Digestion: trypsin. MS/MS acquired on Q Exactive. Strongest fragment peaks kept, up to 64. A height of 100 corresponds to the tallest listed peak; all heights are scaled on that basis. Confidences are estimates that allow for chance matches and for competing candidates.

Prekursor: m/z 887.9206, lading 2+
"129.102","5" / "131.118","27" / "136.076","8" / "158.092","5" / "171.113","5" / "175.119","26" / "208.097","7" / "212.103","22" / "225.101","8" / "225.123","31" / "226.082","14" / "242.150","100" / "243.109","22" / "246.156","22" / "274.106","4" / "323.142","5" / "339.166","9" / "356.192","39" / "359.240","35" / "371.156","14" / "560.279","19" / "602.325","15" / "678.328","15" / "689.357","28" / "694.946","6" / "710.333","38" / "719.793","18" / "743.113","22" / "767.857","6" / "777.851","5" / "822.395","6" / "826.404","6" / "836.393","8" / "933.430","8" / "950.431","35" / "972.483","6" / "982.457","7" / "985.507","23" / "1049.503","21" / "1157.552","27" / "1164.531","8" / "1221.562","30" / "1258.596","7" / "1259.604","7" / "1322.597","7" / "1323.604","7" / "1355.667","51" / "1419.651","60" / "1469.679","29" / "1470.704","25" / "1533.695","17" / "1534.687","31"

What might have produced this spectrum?
IQNPTGDVNM[Oxidation]SQDLAR
Estimated probability: 0.99

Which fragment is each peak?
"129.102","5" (?) / "131.118","27" (?) / "136.076","8" (?) / "158.092","5" (y1-17) / "171.113","5" (?) / "175.119","26" (y1) / "208.097","7" (?) / "212.103","22" (internal-NP) / "225.101","8" (?) / "225.123","31" (b2-17) / "226.082","14" (?) / "242.150","100" (b2) / "243.109","22" (internal-QN) / "246.156","22" (y2) / "274.106","4" (?) / "323.142","5" (?) / "339.166","9" (b3-17) / "356.192","39" (b3) / "359.240","35" (y3) / "371.156","14" (internal-PTGD) / "560.279","19" (?) / "602.325","15" (y5) / "678.328","15" (y13-64(2+)) / "689.357","28" (y6) / "694.946","6" (?) / "710.333","38" (y13(2+)) / "719.793","18" (?) / "743.113","22" (?) / "767.857","6" (?) / "777.851","5" (?) / "822.395","6" (?) / "826.404","6" (?) / "836.393","8" (y7) / "933.430","8" (?) / "950.431","35" (y8) / "972.483","6" (?) / "982.457","7" (?) / "985.507","23" (y9-64) / "1049.503","21" (y9) / "1157.552","27" (y11-64) / "1164.531","8" (y10) / "1221.562","30" (y11) / "1258.596","7" (y12-64) / "1259.604","7" (y12-64+i) / "1322.597","7" (y12) / "1323.604","7" (y12+i) / "1355.667","51" (?) / "1419.651","60" (y13) / "1469.679","29" (?) / "1470.704","25" (?) / "1533.695","17" (y14) / "1534.687","31" (y14+i)

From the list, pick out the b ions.
b2 and b3.